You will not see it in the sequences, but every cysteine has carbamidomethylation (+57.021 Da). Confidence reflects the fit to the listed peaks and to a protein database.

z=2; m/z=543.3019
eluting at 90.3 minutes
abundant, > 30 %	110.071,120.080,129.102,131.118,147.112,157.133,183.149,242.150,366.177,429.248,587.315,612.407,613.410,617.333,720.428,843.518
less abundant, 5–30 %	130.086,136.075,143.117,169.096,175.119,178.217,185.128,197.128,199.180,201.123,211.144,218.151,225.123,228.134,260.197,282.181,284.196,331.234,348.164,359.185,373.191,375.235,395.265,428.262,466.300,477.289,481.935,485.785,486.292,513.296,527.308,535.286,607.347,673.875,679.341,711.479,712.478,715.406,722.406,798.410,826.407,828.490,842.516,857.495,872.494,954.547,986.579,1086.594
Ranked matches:
#1 DLHLEAFLK (very high, 99%)
Monoisotopic mass: 1084.5917 Da
Precursor error: -2.3 ppm
Intensity explained: 31%
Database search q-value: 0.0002
Source protein: Rho guanine nucleotide exchange factor 37 (ARHGEF37, A1IGU5)
Protein positions: 326-334
Organism: Homo sapiens
Observed mass: 1084.589 Da
Order not shown by the fragments: E5-A6
Fragment annotation:
immonium H: 110.071
immonium F: 120.080
y1-H2O: 129.102
y1-NH3: 130.086
y1: 147.112
a2: 201.123
y2: 260.197
b3-H2O: 348.164
b3: 366.177
y7(2+): 429.248
y8(2+): 485.785
y5: 607.347
b6: 679.341
y6: 720.428
a7: 798.410
b7: 826.407
y7: 857.495

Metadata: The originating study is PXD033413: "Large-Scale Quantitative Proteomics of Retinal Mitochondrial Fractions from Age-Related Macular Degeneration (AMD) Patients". Organism: Homo sapiens. Sample conditions: material: retinal pigment epithelium, organelle-enriched fraction; clinical group: no AMD (Minnesota Grading System stage 1). Proteins were cut into peptides with trypsin. Acquisition was done on Orbitrap Fusion Lumos.